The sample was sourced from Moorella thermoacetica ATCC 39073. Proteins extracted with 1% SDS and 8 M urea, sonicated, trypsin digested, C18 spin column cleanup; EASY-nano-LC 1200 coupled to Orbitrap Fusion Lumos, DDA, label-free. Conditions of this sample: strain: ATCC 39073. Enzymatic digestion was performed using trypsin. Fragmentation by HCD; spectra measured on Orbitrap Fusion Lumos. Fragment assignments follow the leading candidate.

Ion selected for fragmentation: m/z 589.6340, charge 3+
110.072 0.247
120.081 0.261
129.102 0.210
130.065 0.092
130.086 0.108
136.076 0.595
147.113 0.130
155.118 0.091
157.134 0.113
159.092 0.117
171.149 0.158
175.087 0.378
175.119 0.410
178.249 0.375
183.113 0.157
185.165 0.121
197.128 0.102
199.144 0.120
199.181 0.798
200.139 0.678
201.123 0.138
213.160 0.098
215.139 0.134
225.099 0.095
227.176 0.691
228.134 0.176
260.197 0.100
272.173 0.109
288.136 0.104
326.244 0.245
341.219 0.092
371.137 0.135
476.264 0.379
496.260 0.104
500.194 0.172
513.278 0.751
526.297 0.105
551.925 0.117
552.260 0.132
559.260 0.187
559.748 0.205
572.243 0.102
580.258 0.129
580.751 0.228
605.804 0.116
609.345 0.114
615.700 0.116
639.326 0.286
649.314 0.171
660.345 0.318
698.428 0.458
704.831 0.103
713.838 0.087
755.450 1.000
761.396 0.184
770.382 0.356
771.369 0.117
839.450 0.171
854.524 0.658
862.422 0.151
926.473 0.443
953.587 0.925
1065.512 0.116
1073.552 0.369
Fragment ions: a2 (200.139), immonium Y (136.076), y8 (926.473), y1 (175.119), y4 (476.264), y9 (1073.552), y13^2+ (770.382), y5 (639.326), immonium F (120.081), immonium H (110.072), b2 (228.134), y11^2+ (649.314), y7 (839.450), y10^2+ (605.804), y12-H2O^2+ (704.831), b3 (341.219), y12^2+ (713.838)
Candidate sequences: {"NLIESHFSSLYGPFR": "99%"}
PTMs: none | Molecular formula: C82H119N21O23 | Monoisotopic mass: 1765.8788 Da | Error: +0.8 ppm | Matched intensity: 30% | Cleavages seen: 10 of 14 | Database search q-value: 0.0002 | Specificity: one end was not made by the enzyme | Order not fixed by the main ion series: N1-L2, S9-L10, G12-F14